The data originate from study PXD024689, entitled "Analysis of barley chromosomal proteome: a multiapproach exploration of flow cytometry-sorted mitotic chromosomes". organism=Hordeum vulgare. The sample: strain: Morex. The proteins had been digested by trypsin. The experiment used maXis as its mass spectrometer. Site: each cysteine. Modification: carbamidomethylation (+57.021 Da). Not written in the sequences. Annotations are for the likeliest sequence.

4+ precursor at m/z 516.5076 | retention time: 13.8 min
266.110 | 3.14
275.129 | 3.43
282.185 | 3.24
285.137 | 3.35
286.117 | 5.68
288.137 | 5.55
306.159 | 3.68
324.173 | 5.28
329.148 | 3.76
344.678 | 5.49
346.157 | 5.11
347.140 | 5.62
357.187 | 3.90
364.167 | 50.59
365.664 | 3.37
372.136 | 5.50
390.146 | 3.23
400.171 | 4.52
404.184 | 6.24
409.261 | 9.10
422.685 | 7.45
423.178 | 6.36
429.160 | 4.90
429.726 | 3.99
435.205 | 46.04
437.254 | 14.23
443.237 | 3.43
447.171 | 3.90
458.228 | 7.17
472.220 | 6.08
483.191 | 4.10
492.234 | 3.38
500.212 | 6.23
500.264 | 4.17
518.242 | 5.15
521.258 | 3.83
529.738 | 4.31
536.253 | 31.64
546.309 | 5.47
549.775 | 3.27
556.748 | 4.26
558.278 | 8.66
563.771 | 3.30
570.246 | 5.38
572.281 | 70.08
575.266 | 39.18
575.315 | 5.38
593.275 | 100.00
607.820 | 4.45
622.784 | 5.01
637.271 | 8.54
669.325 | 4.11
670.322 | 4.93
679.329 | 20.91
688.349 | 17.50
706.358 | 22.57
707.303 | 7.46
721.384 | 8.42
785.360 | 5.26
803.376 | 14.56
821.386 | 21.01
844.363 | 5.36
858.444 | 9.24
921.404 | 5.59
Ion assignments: int. HH 275.129 | b3-H2O 282.185 | int. HF 285.137 | int. GNN 286.117 | y6-H2O 2+ 288.137 | int. NVD 329.148 | y7-H2O 2+ 344.678 | y3-H2O 346.157 | y3-NH3 347.140 | y3 364.167 | int. GTAC 390.146 | a4 409.261 | int. HGNN 423.178 | b7 2+ 429.726 | y4 435.205 | b4 437.254 | y5-H2O 518.242 | y5 536.253 | b10-NH3 2+ 563.771 | b10 2+ 572.281 | y6-H2O 575.266 | y6 593.275 | b12-H2O 2+ 670.322 | b12 2+ 679.329 | y7-H2O 688.349 | y7 706.358 | b6 721.384 | y8-H2O 803.376 | y8 821.386 | b7 858.444
Proposed sequence: ISVHHFHGNNVDLGTACGK (99%)
Mods: only the fixed ones
Calculated monoisotopic mass: 2061.9803 Da
Precursor error: +10.2 ppm
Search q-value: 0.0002
Protein match: Predicted protein (F2DBW7)
Organism: Hordeum vulgare
Residues the ladder does not order: I1-H4, H5-F6, G8-N10, C17-K19